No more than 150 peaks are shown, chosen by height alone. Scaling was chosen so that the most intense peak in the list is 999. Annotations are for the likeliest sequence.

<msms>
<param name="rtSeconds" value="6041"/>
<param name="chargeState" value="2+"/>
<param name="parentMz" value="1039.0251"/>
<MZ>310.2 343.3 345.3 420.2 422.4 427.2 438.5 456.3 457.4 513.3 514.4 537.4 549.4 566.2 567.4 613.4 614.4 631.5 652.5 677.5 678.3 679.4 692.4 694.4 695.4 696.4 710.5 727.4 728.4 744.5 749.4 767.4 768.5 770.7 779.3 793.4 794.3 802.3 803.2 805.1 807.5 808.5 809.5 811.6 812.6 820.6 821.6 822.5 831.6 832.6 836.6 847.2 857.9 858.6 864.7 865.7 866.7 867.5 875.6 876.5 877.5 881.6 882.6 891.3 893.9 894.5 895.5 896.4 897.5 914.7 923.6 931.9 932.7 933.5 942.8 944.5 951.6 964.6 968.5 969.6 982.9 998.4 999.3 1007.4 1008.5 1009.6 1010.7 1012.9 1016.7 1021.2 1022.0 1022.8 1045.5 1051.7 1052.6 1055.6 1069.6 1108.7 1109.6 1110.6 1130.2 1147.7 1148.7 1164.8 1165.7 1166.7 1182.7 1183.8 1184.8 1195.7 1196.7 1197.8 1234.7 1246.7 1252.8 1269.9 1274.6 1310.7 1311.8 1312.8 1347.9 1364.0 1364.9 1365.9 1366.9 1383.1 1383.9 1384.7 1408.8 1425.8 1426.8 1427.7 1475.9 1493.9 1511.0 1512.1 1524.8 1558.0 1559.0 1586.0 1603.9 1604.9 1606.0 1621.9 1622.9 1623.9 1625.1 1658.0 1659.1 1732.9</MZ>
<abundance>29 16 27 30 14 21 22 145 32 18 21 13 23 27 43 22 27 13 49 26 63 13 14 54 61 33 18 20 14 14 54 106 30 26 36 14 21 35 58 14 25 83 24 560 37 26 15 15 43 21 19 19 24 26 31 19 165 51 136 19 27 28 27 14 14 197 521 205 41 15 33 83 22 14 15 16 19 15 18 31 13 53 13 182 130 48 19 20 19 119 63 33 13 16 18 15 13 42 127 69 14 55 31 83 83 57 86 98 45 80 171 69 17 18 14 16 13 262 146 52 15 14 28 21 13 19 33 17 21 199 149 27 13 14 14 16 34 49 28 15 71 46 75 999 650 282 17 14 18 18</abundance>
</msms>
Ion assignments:
  420.2 y4+
  567.4 y5+
  695.4 y6+
  808.5 y7+
  895.5 y8+
  1109.6 y10+
  1196.7 y11+
  1310.7 y12+
  1425.8 y13+
  1524.8 y14+
  1621.9 y15+
  811.6 y15++
  875.6 y16++
  931.9 y17++
  456.3 b4+
  652.5 b6+
  767.4 b7+
  881.6 b8+
  1182.7 b11+
  345.3 y3-H2O+
  549.4 y5-H2O+
  677.5 y6-H2O+
  678.3 y6-NH3+
  877.5 y8-H2O+
  1603.9 y15-H2O+
  866.7 y16-H2O++
  438.5 b4-H2O+
  1164.8 b11-H2O+
  457.4 b4+ isotope
  679.4 y6-NH3+ isotope
  696.4 y6+ isotope
  768.5 b7+ isotope
  809.5 y7+ isotope
  896.4 y8+ isotope
  1110.6 y10+ isotope
  1197.8 y11+ isotope
  1311.8 y12+ isotope
  1426.8 y13+ isotope
  1622.9 y15+ isotope
Sequence: LTLQPVDNSTISLQM(+15.99)GTN(+0.98)K
Assignment confidence: 90%
Calculated mass: 2076.0409 Da | Precursor mass error: -2.5 ppm | Share of listed intensity explained: 60% | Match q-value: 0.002

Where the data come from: Species of origin: Homo sapiens. Sample conditions: material: carotid atherosclerotic plaque tissue; clinical group: carotid atherosclerosis; method: SDS-PAGE in-gel tryptic digest, label-free LC-MS/MS; fraction: gel band 14. Proteolysis: trypsin. The fragments were produced by CID. Fragment tolerance: 0.5 m/z.